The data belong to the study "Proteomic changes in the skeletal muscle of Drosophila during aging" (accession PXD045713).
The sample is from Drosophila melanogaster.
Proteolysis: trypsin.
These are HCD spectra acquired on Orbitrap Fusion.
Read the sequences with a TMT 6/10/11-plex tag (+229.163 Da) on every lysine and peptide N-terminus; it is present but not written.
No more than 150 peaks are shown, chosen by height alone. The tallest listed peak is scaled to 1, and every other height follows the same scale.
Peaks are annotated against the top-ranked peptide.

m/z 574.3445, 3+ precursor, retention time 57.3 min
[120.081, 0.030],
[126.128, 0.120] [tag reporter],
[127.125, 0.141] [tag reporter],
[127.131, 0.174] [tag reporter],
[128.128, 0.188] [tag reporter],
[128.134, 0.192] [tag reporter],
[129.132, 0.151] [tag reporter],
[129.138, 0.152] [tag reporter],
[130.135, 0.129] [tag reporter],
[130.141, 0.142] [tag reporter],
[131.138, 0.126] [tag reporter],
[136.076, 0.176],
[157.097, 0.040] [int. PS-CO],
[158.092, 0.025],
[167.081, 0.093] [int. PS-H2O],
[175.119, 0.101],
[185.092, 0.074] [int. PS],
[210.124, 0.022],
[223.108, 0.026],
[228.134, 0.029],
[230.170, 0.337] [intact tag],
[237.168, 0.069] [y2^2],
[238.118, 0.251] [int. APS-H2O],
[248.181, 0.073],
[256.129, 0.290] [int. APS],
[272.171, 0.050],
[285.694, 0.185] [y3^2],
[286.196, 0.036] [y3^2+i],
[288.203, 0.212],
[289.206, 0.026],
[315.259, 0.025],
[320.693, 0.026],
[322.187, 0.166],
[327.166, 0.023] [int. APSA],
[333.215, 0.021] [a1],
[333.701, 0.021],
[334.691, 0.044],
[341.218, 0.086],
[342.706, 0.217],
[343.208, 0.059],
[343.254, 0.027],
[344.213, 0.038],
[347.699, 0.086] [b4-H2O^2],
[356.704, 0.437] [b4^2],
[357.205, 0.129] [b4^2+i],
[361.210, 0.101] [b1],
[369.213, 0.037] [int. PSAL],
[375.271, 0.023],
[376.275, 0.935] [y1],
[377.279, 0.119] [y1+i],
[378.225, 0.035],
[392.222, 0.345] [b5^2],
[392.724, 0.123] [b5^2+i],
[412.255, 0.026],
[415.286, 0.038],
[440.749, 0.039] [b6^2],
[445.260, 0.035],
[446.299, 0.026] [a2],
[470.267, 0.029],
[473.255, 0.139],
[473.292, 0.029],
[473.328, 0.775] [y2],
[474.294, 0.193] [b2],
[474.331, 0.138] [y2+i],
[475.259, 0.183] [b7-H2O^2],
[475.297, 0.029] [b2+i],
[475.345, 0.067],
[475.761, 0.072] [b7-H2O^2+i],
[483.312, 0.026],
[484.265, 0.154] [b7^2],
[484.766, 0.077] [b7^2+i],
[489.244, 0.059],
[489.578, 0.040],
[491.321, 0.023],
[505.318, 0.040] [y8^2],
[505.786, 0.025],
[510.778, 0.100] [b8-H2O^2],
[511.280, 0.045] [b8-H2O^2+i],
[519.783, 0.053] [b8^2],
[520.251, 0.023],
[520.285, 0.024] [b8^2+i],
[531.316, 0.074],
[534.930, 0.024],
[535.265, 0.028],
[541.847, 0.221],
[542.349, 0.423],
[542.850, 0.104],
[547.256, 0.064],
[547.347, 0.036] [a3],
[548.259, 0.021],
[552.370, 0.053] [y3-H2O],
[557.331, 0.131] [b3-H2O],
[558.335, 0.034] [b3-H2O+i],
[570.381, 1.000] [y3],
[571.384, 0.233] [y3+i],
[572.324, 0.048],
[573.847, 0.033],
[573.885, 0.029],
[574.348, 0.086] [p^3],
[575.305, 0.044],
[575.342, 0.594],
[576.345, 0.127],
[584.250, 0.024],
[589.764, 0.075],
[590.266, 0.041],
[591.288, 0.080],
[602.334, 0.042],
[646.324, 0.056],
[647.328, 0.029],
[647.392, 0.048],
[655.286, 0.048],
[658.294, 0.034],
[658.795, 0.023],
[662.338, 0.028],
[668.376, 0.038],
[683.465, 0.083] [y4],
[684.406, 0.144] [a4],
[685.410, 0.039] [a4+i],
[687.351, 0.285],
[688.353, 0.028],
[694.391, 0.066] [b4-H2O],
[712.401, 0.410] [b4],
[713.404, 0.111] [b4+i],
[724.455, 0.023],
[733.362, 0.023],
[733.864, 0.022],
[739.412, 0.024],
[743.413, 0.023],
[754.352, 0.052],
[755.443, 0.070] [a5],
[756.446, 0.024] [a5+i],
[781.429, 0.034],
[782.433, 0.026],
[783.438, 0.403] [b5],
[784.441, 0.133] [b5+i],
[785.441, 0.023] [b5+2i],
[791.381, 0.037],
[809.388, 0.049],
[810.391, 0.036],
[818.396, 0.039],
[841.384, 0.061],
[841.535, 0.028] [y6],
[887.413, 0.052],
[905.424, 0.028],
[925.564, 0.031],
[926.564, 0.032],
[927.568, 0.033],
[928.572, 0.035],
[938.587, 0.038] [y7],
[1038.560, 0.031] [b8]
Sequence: MLTHAPSALPPK
Match confidence: high
Close rivals: none
PTMs: only the fixed ones
Formula: C73[13C]8H135N17[15N]2O19S
Matched intensity: 65%
Cleavages seen: 10 of 11
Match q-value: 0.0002
Neutral mass: 1720.012 Da